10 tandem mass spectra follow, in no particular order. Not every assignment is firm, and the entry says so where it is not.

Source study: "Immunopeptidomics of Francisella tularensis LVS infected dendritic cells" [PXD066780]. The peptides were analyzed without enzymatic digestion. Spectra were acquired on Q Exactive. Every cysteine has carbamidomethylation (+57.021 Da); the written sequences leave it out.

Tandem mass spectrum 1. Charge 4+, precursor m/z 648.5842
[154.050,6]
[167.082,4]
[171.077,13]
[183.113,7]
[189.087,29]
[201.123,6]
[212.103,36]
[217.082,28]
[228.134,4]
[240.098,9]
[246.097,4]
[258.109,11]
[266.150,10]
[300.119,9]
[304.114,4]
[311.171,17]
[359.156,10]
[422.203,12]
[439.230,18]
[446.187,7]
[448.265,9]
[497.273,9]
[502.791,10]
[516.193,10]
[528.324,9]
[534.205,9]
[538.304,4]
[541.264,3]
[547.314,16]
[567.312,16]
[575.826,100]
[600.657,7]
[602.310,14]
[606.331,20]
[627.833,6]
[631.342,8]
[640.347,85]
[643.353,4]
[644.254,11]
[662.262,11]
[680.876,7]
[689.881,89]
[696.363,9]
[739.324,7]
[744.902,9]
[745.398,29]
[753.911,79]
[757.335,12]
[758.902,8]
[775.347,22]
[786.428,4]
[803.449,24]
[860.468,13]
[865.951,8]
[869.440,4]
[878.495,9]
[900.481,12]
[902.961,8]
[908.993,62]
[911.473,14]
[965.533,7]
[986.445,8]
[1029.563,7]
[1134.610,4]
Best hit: SESTEQLPNVQVEGPTPNRPRKQ [almost certain, 99%]
Explained peaks:
[154.050,6] = unassigned
[167.082,4] = unassigned
[171.077,13] = unassigned
[183.113,7] = unassigned
[189.087,29] = a2
[201.123,6] = unassigned
[212.103,36] = internal PN
[217.082,28] = b2
[228.134,4] = internal VQ
[240.098,9] = internal EQ-18
[246.097,4] = unassigned
[258.109,11] = internal EQ
[266.150,10] = unassigned
[300.119,9] = unassigned
[304.114,4] = b3
[311.171,17] = internal PNV
[359.156,10] = internal TEQ
[422.203,12] = unassigned
[439.230,18] = internal PNVQ
[446.187,7] = internal STEQ
[448.265,9] = y7(2+)
[497.273,9] = unassigned
[502.791,10] = unassigned
[516.193,10] = b5-18
[528.324,9] = y4
[534.205,9] = b5
[538.304,4] = y9-18(2+)
[541.264,3] = unassigned
[547.314,16] = y9(2+)
[567.312,16] = y10-17(2+)
[575.826,100] = y10(2+)
[600.657,7] = unassigned
[602.310,14] = unassigned
[606.331,20] = y16(3+)
[627.833,6] = unassigned
[631.342,8] = y11-18(2+)
[640.347,85] = y11(2+)
[643.353,4] = unassigned
[644.254,11] = b6-18
[662.262,11] = b6
[680.876,7] = y12-18(2+)
[689.881,89] = y12(2+)
[696.363,9] = unassigned
[739.324,7] = unassigned
[744.902,9] = y13-18(2+)
[745.398,29] = y13-17(2+)
[753.911,79] = y13(2+)
[757.335,12] = b7-18
[758.902,8] = unassigned
[775.347,22] = b7
[786.428,4] = unassigned
[803.449,24] = y14(2+)
[860.468,13] = y15(2+)
[865.951,8] = unassigned
[869.440,4] = unassigned
[878.495,9] = y7-17
[900.481,12] = y16-17(2+)
[902.961,8] = unassigned
[908.993,62] = y16(2+)
[911.473,14] = unassigned
[965.533,7] = y17(2+)
[986.445,8] = b9
[1029.563,7] = y18(2+)
[1134.610,4] = unassigned

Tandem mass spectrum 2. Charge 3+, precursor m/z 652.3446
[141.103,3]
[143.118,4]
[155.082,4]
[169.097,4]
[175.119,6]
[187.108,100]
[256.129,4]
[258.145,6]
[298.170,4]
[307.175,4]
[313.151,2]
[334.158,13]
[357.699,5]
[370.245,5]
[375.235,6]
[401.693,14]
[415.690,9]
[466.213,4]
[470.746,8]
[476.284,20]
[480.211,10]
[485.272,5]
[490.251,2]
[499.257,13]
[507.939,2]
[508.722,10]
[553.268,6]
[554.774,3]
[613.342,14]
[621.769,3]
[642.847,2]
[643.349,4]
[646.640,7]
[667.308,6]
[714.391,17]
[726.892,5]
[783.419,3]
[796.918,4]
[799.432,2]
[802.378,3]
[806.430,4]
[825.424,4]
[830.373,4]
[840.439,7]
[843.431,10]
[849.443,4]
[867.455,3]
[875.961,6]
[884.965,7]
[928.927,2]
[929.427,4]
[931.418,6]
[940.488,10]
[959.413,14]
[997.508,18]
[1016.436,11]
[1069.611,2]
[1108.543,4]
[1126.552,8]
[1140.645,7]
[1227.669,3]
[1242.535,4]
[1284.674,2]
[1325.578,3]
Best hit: GIKADKADKAAASGPASASAPA [highly likely, 90%]
Explained peaks:
[141.103,3] = b3-18(2+)
[143.118,4] = a2
[155.082,4] = unassigned
[169.097,4] = y2-18
[175.119,6] = unassigned
[187.108,100] = y2
[256.129,4] = internal PAS
[258.145,6] = y3
[298.170,4] = unassigned
[307.175,4] = unassigned
[313.151,2] = internal ASGP
[334.158,13] = unassigned
[357.699,5] = unassigned
[370.245,5] = b4
[375.235,6] = unassigned
[401.693,14] = unassigned
[415.690,9] = unassigned
[466.213,4] = unassigned
[470.746,8] = unassigned
[476.284,20] = unassigned
[480.211,10] = unassigned
[485.272,5] = b5
[490.251,2] = unassigned
[499.257,13] = unassigned
[507.939,2] = unassigned
[508.722,10] = unassigned
[553.268,6] = unassigned
[554.774,3] = unassigned
[613.342,14] = unassigned
[621.769,3] = unassigned
[642.847,2] = b14(2+)
[643.349,4] = unassigned
[646.640,7] = unassigned
[667.308,6] = unassigned
[714.391,17] = unassigned
[726.892,5] = b16(2+)
[783.419,3] = unassigned
[796.918,4] = b18-18(2+)
[799.432,2] = b8
[802.378,3] = unassigned
[806.430,4] = unassigned
[825.424,4] = unassigned
[830.373,4] = unassigned
[840.439,7] = b19-18(2+)
[843.431,10] = unassigned
[849.443,4] = b19(2+)
[867.455,3] = unassigned
[875.961,6] = b20-18(2+)
[884.965,7] = b20(2+)
[928.927,2] = unassigned
[929.427,4] = unassigned
[931.418,6] = unassigned
[940.488,10] = unassigned
[959.413,14] = unassigned
[997.508,18] = unassigned
[1016.436,11] = unassigned
[1069.611,2] = unassigned
[1108.543,4] = unassigned
[1126.552,8] = unassigned
[1140.645,7] = b12
[1227.669,3] = b13
[1242.535,4] = unassigned
[1284.674,2] = unassigned
[1325.578,3] = unassigned

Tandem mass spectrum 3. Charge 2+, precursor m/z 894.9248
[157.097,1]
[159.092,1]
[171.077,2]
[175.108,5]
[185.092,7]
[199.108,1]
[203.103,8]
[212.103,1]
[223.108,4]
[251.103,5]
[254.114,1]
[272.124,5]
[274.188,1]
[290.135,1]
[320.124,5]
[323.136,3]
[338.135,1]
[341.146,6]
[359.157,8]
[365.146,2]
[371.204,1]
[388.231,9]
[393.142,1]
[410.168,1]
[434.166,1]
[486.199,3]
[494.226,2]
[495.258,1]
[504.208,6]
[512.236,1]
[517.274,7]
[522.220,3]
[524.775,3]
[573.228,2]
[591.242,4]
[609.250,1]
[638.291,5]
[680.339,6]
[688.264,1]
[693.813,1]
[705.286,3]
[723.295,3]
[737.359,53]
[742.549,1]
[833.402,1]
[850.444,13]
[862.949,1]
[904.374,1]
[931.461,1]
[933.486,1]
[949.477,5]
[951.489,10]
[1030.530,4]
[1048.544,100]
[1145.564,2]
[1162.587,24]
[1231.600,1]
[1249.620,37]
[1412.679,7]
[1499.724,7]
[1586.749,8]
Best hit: TTSSYSNPTIGYENRV [almost certain, 99%]
Explained peaks:
[157.097,1] = unassigned
[159.092,1] = unassigned
[171.077,2] = unassigned
[175.108,5] = a2
[185.092,7] = b2-18
[199.108,1] = internal PT
[203.103,8] = b2
[212.103,1] = internal NP
[223.108,4] = internal SY-28
[251.103,5] = internal SY
[254.114,1] = unassigned
[272.124,5] = b3-18
[274.188,1] = y2
[290.135,1] = b3
[320.124,5] = internal SSY-18
[323.136,3] = unassigned
[338.135,1] = internal SSY
[341.146,6] = unassigned
[359.157,8] = b4-18
[365.146,2] = internal YSN
[371.204,1] = y3-17
[388.231,9] = y3
[393.142,1] = unassigned
[410.168,1] = unassigned
[434.166,1] = unassigned
[486.199,3] = unassigned
[494.226,2] = unassigned
[495.258,1] = unassigned
[504.208,6] = unassigned
[512.236,1] = unassigned
[517.274,7] = y4
[522.220,3] = b5-18
[524.775,3] = y9(2+)
[573.228,2] = unassigned
[591.242,4] = unassigned
[609.250,1] = b6-18
[638.291,5] = unassigned
[680.339,6] = y5
[688.264,1] = unassigned
[693.813,1] = unassigned
[705.286,3] = unassigned
[723.295,3] = b7-18
[737.359,53] = y6
[742.549,1] = unassigned
[833.402,1] = unassigned
[850.444,13] = y7
[862.949,1] = unassigned
[904.374,1] = unassigned
[931.461,1] = unassigned
[933.486,1] = y8-18
[949.477,5] = unassigned
[951.489,10] = y8
[1030.530,4] = y9-18
[1048.544,100] = y9
[1145.564,2] = y10-17
[1162.587,24] = y10
[1231.600,1] = y11-18
[1249.620,37] = y11
[1412.679,7] = y12
[1499.724,7] = y13
[1586.749,8] = y14

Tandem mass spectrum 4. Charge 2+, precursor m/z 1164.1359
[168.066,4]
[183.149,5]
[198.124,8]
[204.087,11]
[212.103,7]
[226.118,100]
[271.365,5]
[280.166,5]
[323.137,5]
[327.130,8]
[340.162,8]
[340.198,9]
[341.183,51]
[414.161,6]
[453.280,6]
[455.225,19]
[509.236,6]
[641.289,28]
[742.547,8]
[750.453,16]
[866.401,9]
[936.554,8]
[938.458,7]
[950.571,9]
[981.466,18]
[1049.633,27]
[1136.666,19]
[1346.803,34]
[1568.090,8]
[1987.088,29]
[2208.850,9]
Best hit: LPNKPTVTVVSPLPNDSINPQP [highly likely, 90%]
Explained peaks:
[168.066,4] = unassigned
[183.149,5] = a2
[198.124,8] = unassigned
[204.087,11] = unassigned
[212.103,7] = internal PN
[226.118,100] = y2-18
[271.365,5] = unassigned
[280.166,5] = unassigned
[323.137,5] = unassigned
[327.130,8] = internal PND
[340.162,8] = internal NPQ
[340.198,9] = internal PNK
[341.183,51] = y3
[414.161,6] = internal PNDS
[453.280,6] = b4
[455.225,19] = y4
[509.236,6] = unassigned
[641.289,28] = internal PNDSIN
[742.547,8] = unassigned
[750.453,16] = b7
[866.401,9] = y8-18
[936.554,8] = unassigned
[938.458,7] = unassigned
[950.571,9] = b9
[981.466,18] = y9
[1049.633,27] = b10
[1136.666,19] = b11
[1346.803,34] = b13
[1568.090,8] = unassigned
[1987.088,29] = b19
[2208.850,9] = unassigned

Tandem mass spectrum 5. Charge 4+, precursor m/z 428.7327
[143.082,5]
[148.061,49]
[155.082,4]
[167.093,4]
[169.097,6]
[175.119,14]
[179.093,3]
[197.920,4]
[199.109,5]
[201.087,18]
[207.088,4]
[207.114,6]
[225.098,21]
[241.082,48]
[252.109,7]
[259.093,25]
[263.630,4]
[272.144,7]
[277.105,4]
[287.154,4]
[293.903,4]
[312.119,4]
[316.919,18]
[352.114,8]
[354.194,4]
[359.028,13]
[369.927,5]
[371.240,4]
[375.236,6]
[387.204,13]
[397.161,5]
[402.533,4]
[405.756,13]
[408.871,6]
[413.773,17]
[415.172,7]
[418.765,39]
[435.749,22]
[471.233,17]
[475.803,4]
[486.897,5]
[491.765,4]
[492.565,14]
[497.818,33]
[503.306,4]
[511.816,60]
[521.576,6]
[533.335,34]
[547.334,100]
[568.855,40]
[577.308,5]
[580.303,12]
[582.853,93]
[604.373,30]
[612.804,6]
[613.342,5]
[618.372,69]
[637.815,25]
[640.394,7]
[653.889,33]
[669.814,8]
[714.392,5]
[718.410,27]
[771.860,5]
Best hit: AKRRAVATPAAAAAEEE [highly likely, 90%]
Explained peaks:
[143.082,5] = internal AA
[148.061,49] = y1
[155.082,4] = unassigned
[167.093,4] = unassigned
[169.097,6] = internal PA
[175.119,14] = unassigned
[179.093,3] = unassigned
[197.920,4] = unassigned
[199.109,5] = internal TP
[201.087,18] = internal AE
[207.088,4] = unassigned
[207.114,6] = unassigned
[225.098,21] = unassigned
[241.082,48] = unassigned
[252.109,7] = unassigned
[259.093,25] = y2-18
[263.630,4] = unassigned
[272.144,7] = unassigned
[277.105,4] = y2
[287.154,4] = unassigned
[293.903,4] = unassigned
[312.119,4] = unassigned
[316.919,18] = unassigned
[352.114,8] = unassigned
[354.194,4] = unassigned
[359.028,13] = unassigned
[369.927,5] = unassigned
[371.240,4] = unassigned
[375.236,6] = unassigned
[387.204,13] = unassigned
[397.161,5] = unassigned
[402.533,4] = unassigned
[405.756,13] = unassigned
[408.871,6] = unassigned
[413.773,17] = unassigned
[415.172,7] = unassigned
[418.765,39] = b8-18(2+)
[435.749,22] = unassigned
[471.233,17] = unassigned
[475.803,4] = unassigned
[486.897,5] = unassigned
[491.765,4] = unassigned
[492.565,14] = unassigned
[497.818,33] = unassigned
[503.306,4] = b10-17(2+)
[511.816,60] = b10(2+)
[521.576,6] = unassigned
[533.335,34] = unassigned
[547.334,100] = b11(2+)
[568.855,40] = unassigned
[577.308,5] = unassigned
[580.303,12] = unassigned
[582.853,93] = b12(2+)
[604.373,30] = unassigned
[612.804,6] = unassigned
[613.342,5] = unassigned
[618.372,69] = b13(2+)
[637.815,25] = unassigned
[640.394,7] = unassigned
[653.889,33] = b14(2+)
[669.814,8] = unassigned
[714.392,5] = unassigned
[718.410,27] = b15(2+)
[771.860,5] = unassigned

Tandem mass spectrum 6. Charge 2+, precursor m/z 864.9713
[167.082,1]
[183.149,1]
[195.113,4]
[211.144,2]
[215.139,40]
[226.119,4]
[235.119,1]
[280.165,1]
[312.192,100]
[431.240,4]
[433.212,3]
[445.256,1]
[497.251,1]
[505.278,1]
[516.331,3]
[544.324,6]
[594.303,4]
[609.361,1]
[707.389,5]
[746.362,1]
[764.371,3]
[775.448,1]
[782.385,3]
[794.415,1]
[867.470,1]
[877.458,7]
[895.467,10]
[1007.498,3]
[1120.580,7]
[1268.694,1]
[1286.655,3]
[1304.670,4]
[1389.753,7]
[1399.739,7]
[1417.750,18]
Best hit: LPPHVYSTPQPSLPPV [almost certain, 99%]
Explained peaks:
[167.082,1] = unassigned
[183.149,1] = a2
[195.113,4] = internal PP
[211.144,2] = b2
[215.139,40] = y2
[226.119,4] = internal PQ
[235.119,1] = internal PH
[280.165,1] = unassigned
[312.192,100] = y3
[431.240,4] = internal PPHV
[433.212,3] = unassigned
[445.256,1] = b4
[497.251,1] = internal PHVY
[505.278,1] = unassigned
[516.331,3] = a5
[544.324,6] = b5
[594.303,4] = internal PPHVY
[609.361,1] = y6
[707.389,5] = b6
[746.362,1] = unassigned
[764.371,3] = unassigned
[775.448,1] = unassigned
[782.385,3] = unassigned
[794.415,1] = b7
[867.470,1] = a8
[877.458,7] = b8-18
[895.467,10] = b8
[1007.498,3] = unassigned
[1120.580,7] = b10
[1268.694,1] = unassigned
[1286.655,3] = b12-18
[1304.670,4] = b12
[1389.753,7] = a13
[1399.739,7] = b13-18
[1417.750,18] = b13

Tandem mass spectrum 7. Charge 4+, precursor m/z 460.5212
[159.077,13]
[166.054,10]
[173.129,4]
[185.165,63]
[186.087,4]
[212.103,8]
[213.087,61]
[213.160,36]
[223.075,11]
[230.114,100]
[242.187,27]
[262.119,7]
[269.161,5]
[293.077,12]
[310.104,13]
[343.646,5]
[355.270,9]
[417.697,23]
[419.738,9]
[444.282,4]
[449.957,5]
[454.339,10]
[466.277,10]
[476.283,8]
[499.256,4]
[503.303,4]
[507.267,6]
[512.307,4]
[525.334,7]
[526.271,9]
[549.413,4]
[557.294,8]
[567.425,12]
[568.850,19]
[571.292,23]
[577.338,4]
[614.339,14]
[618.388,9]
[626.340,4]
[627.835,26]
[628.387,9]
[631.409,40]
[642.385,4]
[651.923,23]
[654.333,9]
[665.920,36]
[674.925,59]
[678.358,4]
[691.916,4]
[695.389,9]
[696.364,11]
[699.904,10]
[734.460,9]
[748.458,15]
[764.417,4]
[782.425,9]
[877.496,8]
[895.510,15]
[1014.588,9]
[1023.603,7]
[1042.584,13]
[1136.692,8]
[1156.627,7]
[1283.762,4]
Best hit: IVLKLKGPRAANSFNPN [highly likely, 90%]
Explained peaks:
[159.077,13] = unassigned
[166.054,10] = unassigned
[173.129,4] = unassigned
[185.165,63] = a2
[186.087,4] = internal AN
[212.103,8] = y2-18
[213.087,61] = y2-17
[213.160,36] = b2
[223.075,11] = unassigned
[230.114,100] = y2
[242.187,27] = internal LK
[262.119,7] = internal FN
[269.161,5] = unassigned
[293.077,12] = unassigned
[310.104,13] = unassigned
[343.646,5] = unassigned
[355.270,9] = internal LKL
[417.697,23] = unassigned
[419.738,9] = unassigned
[444.282,4] = unassigned
[449.957,5] = unassigned
[454.339,10] = b4
[466.277,10] = unassigned
[476.283,8] = unassigned
[499.256,4] = unassigned
[503.303,4] = unassigned
[507.267,6] = unassigned
[512.307,4] = unassigned
[525.334,7] = unassigned
[526.271,9] = unassigned
[549.413,4] = b5-18
[557.294,8] = unassigned
[567.425,12] = b5
[568.850,19] = unassigned
[571.292,23] = unassigned
[577.338,4] = unassigned
[614.339,14] = unassigned
[618.388,9] = unassigned
[626.340,4] = unassigned
[627.835,26] = unassigned
[628.387,9] = unassigned
[631.409,40] = b12(2+)
[642.385,4] = unassigned
[651.923,23] = unassigned
[654.333,9] = unassigned
[665.920,36] = b13-18(2+)
[674.925,59] = b13(2+)
[678.358,4] = unassigned
[691.916,4] = unassigned
[695.389,9] = unassigned
[696.364,11] = unassigned
[699.904,10] = unassigned
[734.460,9] = unassigned
[748.458,15] = b14(2+)
[764.417,4] = unassigned
[782.425,9] = unassigned
[877.496,8] = unassigned
[895.510,15] = unassigned
[1014.588,9] = unassigned
[1023.603,7] = unassigned
[1042.584,13] = unassigned
[1136.692,8] = unassigned
[1156.627,7] = unassigned
[1283.762,4] = unassigned

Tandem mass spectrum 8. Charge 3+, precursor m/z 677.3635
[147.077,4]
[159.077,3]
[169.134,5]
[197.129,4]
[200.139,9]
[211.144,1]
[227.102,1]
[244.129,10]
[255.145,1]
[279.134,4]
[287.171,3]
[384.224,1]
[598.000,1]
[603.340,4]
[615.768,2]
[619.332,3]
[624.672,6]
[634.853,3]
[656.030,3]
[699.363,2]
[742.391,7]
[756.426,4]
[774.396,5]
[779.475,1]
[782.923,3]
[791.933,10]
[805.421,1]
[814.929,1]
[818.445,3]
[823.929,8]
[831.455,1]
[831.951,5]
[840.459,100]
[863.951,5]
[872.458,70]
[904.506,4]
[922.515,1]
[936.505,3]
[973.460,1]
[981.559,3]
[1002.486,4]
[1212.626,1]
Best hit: SAKPVSQMRM(ox)ATPLLMRP [less likely, 30%]; SAKPVSQM(ox)RMATPLLMRP [less likely, 20%]; SAKPVSQMRMATPLLM(ox)RP [less likely, 15%]
Explained peaks for the first candidate:
[147.077,4] = unassigned
[159.077,3] = b2
[169.134,5] = unassigned
[197.129,4] = unassigned
[200.139,9] = unassigned
[211.144,1] = unassigned
[227.102,1] = unassigned
[244.129,10] = unassigned
[255.145,1] = y2-17
[279.134,4] = unassigned
[287.171,3] = b3
[384.224,1] = b4
[598.000,1] = unassigned
[603.340,4] = unassigned
[615.768,2] = unassigned
[619.332,3] = unassigned
[624.672,6] = y16(3+)
[634.853,3] = unassigned
[656.030,3] = precursor-64(3+)
[699.363,2] = internal PVSQMR
[742.391,7] = unassigned
[756.426,4] = unassigned
[774.396,5] = y13(2+)
[779.475,1] = unassigned
[782.923,3] = unassigned
[791.933,10] = y14-64(2+)
[805.421,1] = unassigned
[814.929,1] = y14-18(2+)
[818.445,3] = unassigned
[823.929,8] = y14(2+)
[831.455,1] = unassigned
[831.951,5] = unassigned
[840.459,100] = y15-64(2+)
[863.951,5] = y15-17(2+)
[872.458,70] = y15(2+)
[904.506,4] = y16-64(2+)
[922.515,1] = unassigned
[936.505,3] = y16(2+)
[973.460,1] = unassigned
[981.559,3] = y9-64
[1002.486,4] = unassigned
[1212.626,1] = unassigned

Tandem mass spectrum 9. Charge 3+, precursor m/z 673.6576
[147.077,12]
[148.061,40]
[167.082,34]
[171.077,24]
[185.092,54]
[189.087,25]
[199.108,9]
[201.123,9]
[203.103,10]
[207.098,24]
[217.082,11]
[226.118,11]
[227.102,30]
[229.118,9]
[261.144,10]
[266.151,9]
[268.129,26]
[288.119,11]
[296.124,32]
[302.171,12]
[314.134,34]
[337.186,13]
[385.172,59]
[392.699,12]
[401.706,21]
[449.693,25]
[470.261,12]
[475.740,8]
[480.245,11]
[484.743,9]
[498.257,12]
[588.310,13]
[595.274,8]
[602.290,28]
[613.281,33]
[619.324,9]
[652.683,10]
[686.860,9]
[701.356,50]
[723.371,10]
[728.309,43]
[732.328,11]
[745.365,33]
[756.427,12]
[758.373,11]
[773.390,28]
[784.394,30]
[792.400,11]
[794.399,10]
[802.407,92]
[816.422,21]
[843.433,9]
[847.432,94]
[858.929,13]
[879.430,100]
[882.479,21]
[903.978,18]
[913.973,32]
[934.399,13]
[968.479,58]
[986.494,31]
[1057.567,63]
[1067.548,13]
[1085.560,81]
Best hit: ETRSQVTPSVPSEALDDST [highly likely, 90%]
Explained peaks:
[147.077,12] = unassigned
[148.061,40] = unassigned
[167.082,34] = unassigned
[171.077,24] = unassigned
[185.092,54] = unassigned
[189.087,25] = y2-18
[199.108,9] = unassigned
[201.123,9] = unassigned
[203.103,10] = a2
[207.098,24] = y2
[217.082,11] = unassigned
[226.118,11] = unassigned
[227.102,30] = unassigned
[229.118,9] = unassigned
[261.144,10] = unassigned
[266.151,9] = unassigned
[268.129,26] = unassigned
[288.119,11] = internal SEA
[296.124,32] = internal PSE-18
[302.171,12] = unassigned
[314.134,34] = internal PSE
[337.186,13] = unassigned
[385.172,59] = internal PSEA
[392.699,12] = b7-18(2+)
[401.706,21] = b7(2+)
[449.693,25] = unassigned
[470.261,12] = unassigned
[475.740,8] = unassigned
[480.245,11] = unassigned
[484.743,9] = b9-18(2+)
[498.257,12] = internal PSEAL
[588.310,13] = unassigned
[595.274,8] = unassigned
[602.290,28] = b5
[613.281,33] = internal PSEALD
[619.324,9] = unassigned
[652.683,10] = unassigned
[686.860,9] = unassigned
[701.356,50] = b6
[723.371,10] = unassigned
[728.309,43] = unassigned
[732.328,11] = unassigned
[745.365,33] = unassigned
[756.427,12] = unassigned
[758.373,11] = unassigned
[773.390,28] = unassigned
[784.394,30] = b7-18
[792.400,11] = unassigned
[794.399,10] = unassigned
[802.407,92] = b7
[816.422,21] = unassigned
[843.433,9] = unassigned
[847.432,94] = unassigned
[858.929,13] = unassigned
[879.430,100] = unassigned
[882.479,21] = unassigned
[903.978,18] = unassigned
[913.973,32] = unassigned
[934.399,13] = y9
[968.479,58] = b9-18
[986.494,31] = b9
[1057.567,63] = a10
[1067.548,13] = b10-18
[1085.560,81] = b10

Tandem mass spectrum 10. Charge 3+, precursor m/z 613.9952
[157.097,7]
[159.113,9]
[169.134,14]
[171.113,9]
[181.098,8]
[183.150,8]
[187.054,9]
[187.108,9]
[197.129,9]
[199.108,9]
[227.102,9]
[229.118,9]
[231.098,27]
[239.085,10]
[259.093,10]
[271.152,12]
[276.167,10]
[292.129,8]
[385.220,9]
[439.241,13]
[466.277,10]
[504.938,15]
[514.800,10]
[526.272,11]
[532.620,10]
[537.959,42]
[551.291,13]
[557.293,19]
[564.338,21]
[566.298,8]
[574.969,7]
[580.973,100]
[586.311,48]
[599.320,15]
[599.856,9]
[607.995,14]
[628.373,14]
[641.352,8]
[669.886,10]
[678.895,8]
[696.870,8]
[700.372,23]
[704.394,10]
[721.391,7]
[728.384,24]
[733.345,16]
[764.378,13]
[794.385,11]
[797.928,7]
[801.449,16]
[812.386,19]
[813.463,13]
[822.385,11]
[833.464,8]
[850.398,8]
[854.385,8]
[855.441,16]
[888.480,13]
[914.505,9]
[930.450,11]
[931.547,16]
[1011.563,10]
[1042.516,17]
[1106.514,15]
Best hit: LDRYYTPTISRERAV [highly likely, 90%]
Explained peaks:
[157.097,7] = unassigned
[159.113,9] = unassigned
[169.134,14] = unassigned
[171.113,9] = y2-18
[181.098,8] = unassigned
[183.150,8] = unassigned
[187.054,9] = unassigned
[187.108,9] = unassigned
[197.129,9] = unassigned
[199.108,9] = unassigned
[227.102,9] = unassigned
[229.118,9] = b2
[231.098,27] = unassigned
[239.085,10] = unassigned
[259.093,10] = unassigned
[271.152,12] = unassigned
[276.167,10] = unassigned
[292.129,8] = unassigned
[385.220,9] = b3
[439.241,13] = unassigned
[466.277,10] = y8(2+)
[504.938,15] = unassigned
[514.800,10] = y9(2+)
[526.272,11] = unassigned
[532.620,10] = unassigned
[537.959,42] = y13(3+)
[551.291,13] = unassigned
[557.293,19] = unassigned
[564.338,21] = unassigned
[566.298,8] = unassigned
[574.969,7] = unassigned
[580.973,100] = unassigned
[586.311,48] = unassigned
[599.320,15] = unassigned
[599.856,9] = unassigned
[607.995,14] = precursor-18(3+)
[628.373,14] = unassigned
[641.352,8] = unassigned
[669.886,10] = unassigned
[678.895,8] = unassigned
[696.870,8] = unassigned
[700.372,23] = y6-17
[704.394,10] = unassigned
[721.391,7] = unassigned
[728.384,24] = y12(2+)
[733.345,16] = unassigned
[764.378,13] = unassigned
[794.385,11] = b6-18
[797.928,7] = y13-17(2+)
[801.449,16] = unassigned
[812.386,19] = b6
[813.463,13] = y7-17
[822.385,11] = unassigned
[833.464,8] = unassigned
[850.398,8] = unassigned
[854.385,8] = unassigned
[855.441,16] = y14-17(2+)
[888.480,13] = unassigned
[914.505,9] = y8-17
[930.450,11] = unassigned
[931.547,16] = y8
[1011.563,10] = y9-17
[1042.516,17] = unassigned
[1106.514,15] = unassigned